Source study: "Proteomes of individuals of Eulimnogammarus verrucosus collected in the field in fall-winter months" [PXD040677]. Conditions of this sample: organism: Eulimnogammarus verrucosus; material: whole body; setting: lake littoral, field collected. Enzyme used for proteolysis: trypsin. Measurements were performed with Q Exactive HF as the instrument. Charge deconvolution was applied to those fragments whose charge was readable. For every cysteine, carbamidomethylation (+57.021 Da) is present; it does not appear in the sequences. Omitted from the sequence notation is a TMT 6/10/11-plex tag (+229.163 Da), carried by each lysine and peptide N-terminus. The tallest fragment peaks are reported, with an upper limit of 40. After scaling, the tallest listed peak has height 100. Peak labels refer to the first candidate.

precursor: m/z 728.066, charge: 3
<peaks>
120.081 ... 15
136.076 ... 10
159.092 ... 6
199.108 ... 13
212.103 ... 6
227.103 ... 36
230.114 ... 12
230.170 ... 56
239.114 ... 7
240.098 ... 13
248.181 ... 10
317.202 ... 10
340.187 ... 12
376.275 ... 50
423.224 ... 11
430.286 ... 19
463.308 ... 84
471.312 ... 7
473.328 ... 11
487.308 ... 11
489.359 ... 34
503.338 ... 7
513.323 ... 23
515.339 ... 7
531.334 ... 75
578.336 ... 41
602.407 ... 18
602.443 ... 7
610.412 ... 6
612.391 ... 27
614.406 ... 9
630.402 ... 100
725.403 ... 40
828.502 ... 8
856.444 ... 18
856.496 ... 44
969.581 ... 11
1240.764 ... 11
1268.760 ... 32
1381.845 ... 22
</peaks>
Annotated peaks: 630.402 = b4+; 463.308 = y2+; 531.334 = b3+; 230.170 = tag ion; 376.275 = y1+; 856.496 = b6+; 578.336 = y3+; 725.403 = y4+; 227.103 = int PE; 612.391 = b4-H2O+; 513.323 = b3-H2O+; 430.286 = b2+; 856.444 = y5+; 602.407 = a4+; 120.081 = F immonium; 199.108 = int PE-CO; 230.114 = int TQ; 340.187 = int PEL; 969.581 = b7+; 317.202 = b1+; 828.502 = a6+; 503.338 = a3+; 212.103 = int TQ-H2O
Candidate sequences:
  SLTVPELTQQMFDSK - 0.99
Chemical formula: C91[13C]8H162N20[15N]2O30S
Calculated monoisotopic mass: 2181.1757 Da
Share of listed intensity explained: 77%
Precursor neutral mass: 2181.176 Da